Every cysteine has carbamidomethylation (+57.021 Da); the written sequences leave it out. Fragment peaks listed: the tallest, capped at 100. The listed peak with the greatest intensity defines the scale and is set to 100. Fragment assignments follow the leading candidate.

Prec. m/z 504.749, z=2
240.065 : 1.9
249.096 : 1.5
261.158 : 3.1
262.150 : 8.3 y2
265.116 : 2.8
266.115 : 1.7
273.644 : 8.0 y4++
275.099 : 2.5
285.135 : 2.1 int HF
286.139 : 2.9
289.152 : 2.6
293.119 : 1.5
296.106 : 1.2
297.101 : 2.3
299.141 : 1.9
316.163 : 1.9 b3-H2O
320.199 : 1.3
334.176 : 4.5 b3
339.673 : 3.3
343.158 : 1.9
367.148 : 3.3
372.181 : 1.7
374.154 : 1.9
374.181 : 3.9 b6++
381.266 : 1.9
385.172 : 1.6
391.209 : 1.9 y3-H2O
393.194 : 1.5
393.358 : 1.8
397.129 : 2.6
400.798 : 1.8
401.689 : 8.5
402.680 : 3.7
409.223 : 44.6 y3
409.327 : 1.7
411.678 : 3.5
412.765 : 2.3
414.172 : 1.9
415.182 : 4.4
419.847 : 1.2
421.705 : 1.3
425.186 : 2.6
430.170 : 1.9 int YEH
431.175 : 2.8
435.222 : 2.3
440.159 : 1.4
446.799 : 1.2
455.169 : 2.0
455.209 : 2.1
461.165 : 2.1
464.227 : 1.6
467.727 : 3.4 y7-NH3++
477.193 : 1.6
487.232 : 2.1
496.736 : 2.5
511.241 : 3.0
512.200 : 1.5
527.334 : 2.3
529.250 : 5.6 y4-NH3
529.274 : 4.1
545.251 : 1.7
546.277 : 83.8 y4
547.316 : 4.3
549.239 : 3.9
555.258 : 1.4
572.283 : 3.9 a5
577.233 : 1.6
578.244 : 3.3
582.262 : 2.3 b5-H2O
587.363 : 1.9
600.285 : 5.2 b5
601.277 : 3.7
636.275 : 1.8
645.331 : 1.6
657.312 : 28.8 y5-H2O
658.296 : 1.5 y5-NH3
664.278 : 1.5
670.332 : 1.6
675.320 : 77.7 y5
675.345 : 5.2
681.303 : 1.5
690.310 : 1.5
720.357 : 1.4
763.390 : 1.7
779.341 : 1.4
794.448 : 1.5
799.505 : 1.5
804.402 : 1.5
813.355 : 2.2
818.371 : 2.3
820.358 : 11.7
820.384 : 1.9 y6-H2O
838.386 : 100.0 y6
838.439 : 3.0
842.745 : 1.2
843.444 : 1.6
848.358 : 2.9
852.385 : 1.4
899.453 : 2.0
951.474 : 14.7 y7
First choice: GLYEHFSR (prob. 0.99)
Mods: none; Share of listed intensity explained: 68%; Bond coverage: 6 of 7; Source protein: 4-hydroxy-tetrahydrodipicolinate synthase (dapA, Q57E96); Taxon: Brucella abortus; Order not shown by the fragments: S7-R8

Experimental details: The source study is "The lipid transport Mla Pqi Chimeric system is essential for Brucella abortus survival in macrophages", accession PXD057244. The sample was obtained from Brucella abortus. The study characterises Mpc, a lipid transport complex with homology to the Mla and Pqi systems, in Brucella abortus, looking at its roles in envelope stress tolerance, macrophage survival and outer membrane vesicle lipid composition. This proteomics dataset is a Strep-tag pull-down of MpcA from a strain carrying chromosomal MpcA-StrepTag, used to identify its interaction partners. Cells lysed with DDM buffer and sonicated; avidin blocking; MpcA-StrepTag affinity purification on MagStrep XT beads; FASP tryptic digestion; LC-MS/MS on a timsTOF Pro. Experimental condition: material: cell lysate; extract: Strep-tag affinity pull-down of MpcA (MagStrep XT beads). Cleaved with trypsin. The spectra were recorded on timsTOF Pro.